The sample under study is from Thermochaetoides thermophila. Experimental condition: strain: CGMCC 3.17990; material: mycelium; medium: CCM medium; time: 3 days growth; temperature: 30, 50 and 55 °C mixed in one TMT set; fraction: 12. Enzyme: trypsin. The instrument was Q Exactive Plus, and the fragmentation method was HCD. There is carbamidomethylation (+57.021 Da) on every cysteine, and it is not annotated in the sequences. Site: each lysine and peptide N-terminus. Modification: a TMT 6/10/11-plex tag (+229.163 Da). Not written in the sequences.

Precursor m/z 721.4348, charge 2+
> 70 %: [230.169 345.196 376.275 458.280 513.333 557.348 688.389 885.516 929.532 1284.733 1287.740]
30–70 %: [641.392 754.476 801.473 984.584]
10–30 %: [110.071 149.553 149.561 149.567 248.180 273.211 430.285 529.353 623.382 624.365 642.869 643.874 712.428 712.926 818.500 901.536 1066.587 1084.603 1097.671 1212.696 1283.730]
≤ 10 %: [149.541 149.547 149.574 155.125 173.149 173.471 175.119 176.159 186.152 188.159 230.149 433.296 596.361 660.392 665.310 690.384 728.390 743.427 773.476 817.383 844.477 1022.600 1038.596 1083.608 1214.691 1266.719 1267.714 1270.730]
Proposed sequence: DLVMLQHK
Confidence: confident
Modifications: only the fixed ones; Molecular formula: C59[13C]8H114N14[15N]2O16S; Calculated monoisotopic mass: 1440.8529 Da; Mass error: +1.5 ppm; Intensity explained: 69%; Cleavages seen: 7 of 7; Species: Chaetomium thermophilum; Precursor neutral mass: 1440.855 Da; Order not shown by the fragments: none
Matched peaks: 376.28 (y1), 513.33 (y2), 641.39 (y3), 754.48 (y4), 885.52 (y5), 984.58 (y6), 1097.67 (y7), 345.20 (b1), 458.28 (b2), 557.35 (b3), 688.39 (b4), 801.47 (b5), 929.53 (b6), 1066.59 (b7), 623.38 (y3-18), 624.37 (y3-17), 430.29 (a2), 529.35 (a3), 660.39 (a4), 773.48 (a5), 901.54 (a6), 1038.60 (a7), 712.43 (precursor-18^2), 110.07 (H immonium), 230.17 (intact tag), 712.93 (precursor-18^2 iso1)